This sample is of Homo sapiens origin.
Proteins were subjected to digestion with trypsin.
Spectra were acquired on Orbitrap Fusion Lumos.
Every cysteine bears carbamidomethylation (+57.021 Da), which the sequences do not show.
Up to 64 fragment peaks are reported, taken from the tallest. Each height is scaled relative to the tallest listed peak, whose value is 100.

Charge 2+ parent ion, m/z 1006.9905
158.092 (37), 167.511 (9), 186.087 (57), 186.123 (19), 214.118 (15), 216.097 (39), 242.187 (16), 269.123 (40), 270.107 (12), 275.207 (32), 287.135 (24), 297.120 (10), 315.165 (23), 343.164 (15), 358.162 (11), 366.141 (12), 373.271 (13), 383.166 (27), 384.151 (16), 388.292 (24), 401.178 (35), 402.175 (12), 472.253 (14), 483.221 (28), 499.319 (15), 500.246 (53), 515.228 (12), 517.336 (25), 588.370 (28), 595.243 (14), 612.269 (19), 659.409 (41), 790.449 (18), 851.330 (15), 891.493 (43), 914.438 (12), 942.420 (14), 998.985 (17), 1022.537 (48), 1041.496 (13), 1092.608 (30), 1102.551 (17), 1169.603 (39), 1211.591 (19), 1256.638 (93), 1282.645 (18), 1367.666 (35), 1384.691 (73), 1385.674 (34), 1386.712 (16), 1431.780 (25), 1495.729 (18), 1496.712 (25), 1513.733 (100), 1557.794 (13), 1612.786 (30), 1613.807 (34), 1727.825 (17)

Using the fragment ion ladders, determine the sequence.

The precursor m/z of 1006.9905 at charge 2+ translates to a neutral mass of 2011.966 Da.

From a start of water plus a proton (19.018), the y ions read from the C-terminal end:
y2 275.207: +256.189 = maybe K + K
y3 388.292: +113.085 = L/I
y4 517.336: +129.044 = E
y5 588.370: +71.034 = A
y6 659.409: +71.039 = A
y7 790.449: +131.040 = M
y8 891.493: +101.044 = T
y9 1022.537: +131.044 = M
y10 1169.603: +147.066 = F
y11 1256.638: +87.035 = S
y12 1384.691: +128.053 = Q
y13 1513.733: +129.042 = E
y14 1612.786: +99.053 = V
Interval from the last y ion to the full peptide (MH+): 400.19 = a gap that this step does not resolve

The b ladder begins at 1.007 (a proton) and is read from the N-terminus:
b2 186.087: +185.080 = a gap that could be A + N, or G + Q
b3 287.135: +101.048 = T
b4 401.178: +114.043 = N
b5 500.246: +99.068 = V

From these steps alone: [185.080 Da]TNVEQSFMTMAAEL[256.189 Da]. L = Leu or Ile.

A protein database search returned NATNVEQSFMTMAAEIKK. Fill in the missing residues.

The gap of 185.080 is NA, calculated 185.080.
The gap of 256.189 is KK, calculated 256.190.
The whole peptide comes to 2011.971 Da, against 2011.966 measured.

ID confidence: 99%
Marked peaks: a2 158.092, b2 186.087, int. NV-CO 186.123, int. NV 214.118, int. TN 216.097, int. IK 242.187, b3-H2O 269.123, b3-NH3 270.107, y2 275.207, b3 287.135, int. TNV 315.165, b4-H2O 383.166, b4-NH3 384.151, y3 388.292, b4 401.178, a5 472.253, b5-NH3 483.221, y4-H2O 499.319, b5 500.246, y4 517.336, y5 588.370, b6-NH3 612.269, y6 659.409, y7 790.449, y8 891.493, y9 1022.537, y10 1169.603, y11 1256.638, y12-NH3 1367.666, y12 1384.691, y13-H2O 1495.729, y13-NH3 1496.712, y13 1513.733, y14 1612.786